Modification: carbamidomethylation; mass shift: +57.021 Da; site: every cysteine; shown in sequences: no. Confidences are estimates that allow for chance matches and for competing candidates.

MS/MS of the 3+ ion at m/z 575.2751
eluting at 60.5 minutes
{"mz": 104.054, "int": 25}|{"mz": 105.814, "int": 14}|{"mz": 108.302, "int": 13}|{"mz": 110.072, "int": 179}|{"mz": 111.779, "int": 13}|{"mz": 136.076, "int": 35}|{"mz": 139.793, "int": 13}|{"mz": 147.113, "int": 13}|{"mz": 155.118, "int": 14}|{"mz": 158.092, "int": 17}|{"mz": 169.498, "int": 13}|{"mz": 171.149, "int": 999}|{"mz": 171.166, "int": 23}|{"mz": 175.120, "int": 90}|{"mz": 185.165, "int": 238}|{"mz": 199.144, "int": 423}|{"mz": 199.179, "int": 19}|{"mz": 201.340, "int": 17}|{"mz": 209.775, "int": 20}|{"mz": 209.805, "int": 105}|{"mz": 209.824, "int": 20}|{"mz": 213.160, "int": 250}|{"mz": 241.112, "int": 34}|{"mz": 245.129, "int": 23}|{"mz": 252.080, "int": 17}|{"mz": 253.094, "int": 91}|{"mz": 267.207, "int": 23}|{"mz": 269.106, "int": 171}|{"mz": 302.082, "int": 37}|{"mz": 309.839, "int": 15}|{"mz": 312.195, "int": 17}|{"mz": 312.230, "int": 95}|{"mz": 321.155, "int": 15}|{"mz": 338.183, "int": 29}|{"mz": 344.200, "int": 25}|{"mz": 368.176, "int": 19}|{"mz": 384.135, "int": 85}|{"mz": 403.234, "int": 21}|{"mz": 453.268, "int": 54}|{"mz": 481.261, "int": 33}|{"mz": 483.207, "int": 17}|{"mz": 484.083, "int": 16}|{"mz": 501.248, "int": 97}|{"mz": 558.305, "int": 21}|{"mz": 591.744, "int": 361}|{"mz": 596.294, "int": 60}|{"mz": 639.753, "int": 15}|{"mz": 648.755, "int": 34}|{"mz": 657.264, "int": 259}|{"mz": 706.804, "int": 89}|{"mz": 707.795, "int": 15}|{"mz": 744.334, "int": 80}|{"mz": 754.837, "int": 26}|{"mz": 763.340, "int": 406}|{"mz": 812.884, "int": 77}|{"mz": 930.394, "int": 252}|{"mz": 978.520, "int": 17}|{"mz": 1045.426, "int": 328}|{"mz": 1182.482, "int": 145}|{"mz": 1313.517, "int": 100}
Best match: VVLVMHDGENEYYR
Chance of being right: 0.99
Chemical formula: C76H114N20O24S
Mass error: -0.0 ppm
Share of listed intensity explained: 89%
Precursor neutral mass: 1722.803 Da
Annotated peaks:
{"mz": 104.054, "int": 25} imm M|{"mz": 105.814, "int": 14} none|{"mz": 108.302, "int": 13} none|{"mz": 110.072, "int": 179} imm H|{"mz": 111.779, "int": 13} none|{"mz": 136.076, "int": 35} imm Y|{"mz": 139.793, "int": 13} none|{"mz": 147.113, "int": 13} none|{"mz": 155.118, "int": 14} none|{"mz": 158.092, "int": 17} y1-17|{"mz": 169.498, "int": 13} none|{"mz": 171.149, "int": 999} a2|{"mz": 171.166, "int": 23} none|{"mz": 175.120, "int": 90} y1|{"mz": 185.165, "int": 238} int. VL-28|{"mz": 199.144, "int": 423} b2|{"mz": 199.179, "int": 19} none|{"mz": 201.340, "int": 17} none|{"mz": 209.775, "int": 20} none|{"mz": 209.805, "int": 105} none|{"mz": 209.824, "int": 20} none|{"mz": 213.160, "int": 250} int. VL|{"mz": 241.112, "int": 34} int. MH-28|{"mz": 245.129, "int": 23} none|{"mz": 252.080, "int": 17} none|{"mz": 253.094, "int": 91} int. HD|{"mz": 267.207, "int": 23} none|{"mz": 269.106, "int": 171} int. MH|{"mz": 302.082, "int": 37} none|{"mz": 309.839, "int": 15} none|{"mz": 312.195, "int": 17} none|{"mz": 312.230, "int": 95} b3|{"mz": 321.155, "int": 15} y2-17|{"mz": 338.183, "int": 29} y2|{"mz": 344.200, "int": 25} int. LVM|{"mz": 368.176, "int": 19} int. VMH|{"mz": 384.135, "int": 85} int. MHD|{"mz": 403.234, "int": 21} none|{"mz": 453.268, "int": 54} none|{"mz": 481.261, "int": 33} int. LVMH|{"mz": 483.207, "int": 17} int. VMHD|{"mz": 484.083, "int": 16} none|{"mz": 501.248, "int": 97} y3|{"mz": 558.305, "int": 21} none|{"mz": 591.744, "int": 361} y9^2|{"mz": 596.294, "int": 60} none|{"mz": 639.753, "int": 15} none|{"mz": 648.755, "int": 34} y10-17^2|{"mz": 657.264, "int": 259} y10^2|{"mz": 706.804, "int": 89} y11^2|{"mz": 707.795, "int": 15} none|{"mz": 744.334, "int": 80} y5|{"mz": 754.837, "int": 26} y12-17^2|{"mz": 763.340, "int": 406} y12^2|{"mz": 812.884, "int": 77} y13^2|{"mz": 930.394, "int": 252} y7|{"mz": 978.520, "int": 17} none|{"mz": 1045.426, "int": 328} y8|{"mz": 1182.482, "int": 145} y9|{"mz": 1313.517, "int": 100} y10

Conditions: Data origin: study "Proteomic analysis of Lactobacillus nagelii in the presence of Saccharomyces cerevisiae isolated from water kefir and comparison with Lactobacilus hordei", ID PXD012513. Experimental condition: organism: Liquorilactobacillus hordei; strain: TMW 1.1822; material: whole culture cells; treatment: none (single culture); time: 10 hour; medium: water kefir medium. The peptides come from proteins digested with trypsin. The spectra come from Q Exactive HF, and fragmentation was by HCD.